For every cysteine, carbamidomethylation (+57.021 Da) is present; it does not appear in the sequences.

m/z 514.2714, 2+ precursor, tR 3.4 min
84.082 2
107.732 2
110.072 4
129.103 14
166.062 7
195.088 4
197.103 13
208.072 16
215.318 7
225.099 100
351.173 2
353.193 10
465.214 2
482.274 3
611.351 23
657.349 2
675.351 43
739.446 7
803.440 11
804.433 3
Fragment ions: y3 +M(+15.99)GK at 351.173 | y4 +N at 465.214 | y6 +PL at 675.351 | y7 +K at 803.440 | b2 +SH at 225.099 | b3 +K at 353.193 | y1-H2O at 129.103 | y6-CH4SO at 611.351 | y7-CH4SO at 739.446 | a2 at 197.103 | precursor-CH4SO++ at 482.274 | immonium K-NH3 at 84.082 | immonium H at 110.072
Candidate: SHKPLNM(+15.99)GK - confident
Mods: oxidation on M7 | Calculated monoisotopic mass: 1026.5280 Da | Precursor mass error: +0.2 ppm | Bonds covered: 4 of 8 | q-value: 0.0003 | Precursor neutral mass: 1026.528 Da

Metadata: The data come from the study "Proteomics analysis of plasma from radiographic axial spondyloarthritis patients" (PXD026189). Species: Homo sapiens. Recorded for this sample: material: depleted plasma; time: baseline; treatment: none (pre-treatment); clinical group: axial spondyloarthritis, non-responder. Digestion: trypsin. Recorded on Q Exactive HF.